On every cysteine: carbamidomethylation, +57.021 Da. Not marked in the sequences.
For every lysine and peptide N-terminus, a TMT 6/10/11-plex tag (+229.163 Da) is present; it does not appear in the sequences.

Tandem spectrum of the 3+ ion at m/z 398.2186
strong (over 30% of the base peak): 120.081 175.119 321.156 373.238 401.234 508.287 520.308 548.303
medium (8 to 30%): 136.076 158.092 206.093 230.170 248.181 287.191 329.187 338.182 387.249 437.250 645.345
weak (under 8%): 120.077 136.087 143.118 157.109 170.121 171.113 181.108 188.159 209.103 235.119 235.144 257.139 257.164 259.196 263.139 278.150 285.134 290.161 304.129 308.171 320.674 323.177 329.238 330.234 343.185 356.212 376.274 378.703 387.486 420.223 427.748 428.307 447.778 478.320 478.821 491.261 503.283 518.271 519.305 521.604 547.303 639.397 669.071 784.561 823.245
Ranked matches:
1) GNFHAVYR, 99%
Elemental formula: C52[13C]4H82N15[15N]O13
Backbone bonds with an ion: 7 of 7
Protein: Protein S100-A8 (S100A8, P05109)
Peak annotations: F immonium at 120.081, Y immonium at 136.076, internal-AV-CO at 143.118, y1-H2O at 157.109, y1-NH3 at 158.092, internal-AV at 171.113, y1 at 175.119, internal-HA-CO at 181.108, internal-HA at 209.103, tag ion at 230.170, internal-VY-CO at 235.144, internal-FH-CO at 257.139, a1 at 259.196, internal-VY at 263.139, internal-FH at 285.134, b1 at 287.191, internal-HAV at 308.171, y2-NH3 at 321.156, y5++ at 323.177, y2 at 338.182, b4++ at 343.185, a2 at 373.238, b5++ at 378.703, b2 at 401.234, y3-NH3 at 420.223, y3 at 437.250, y4-NH3 at 491.261, y4 at 508.287, a3 at 520.308, b3 at 548.303, y5 at 645.345

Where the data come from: The sample was obtained from Homo sapiens. Conditions of this sample: material: lung tissue; clinical group: never-smoker lung adenocarcinoma without EGFR or ALK alteration; extract: tryptic peptides, high-pH reversed-phase fraction, global proteome; fraction: 1. Digest: trypsin. Run on Q Exactive, fragmented with HCD.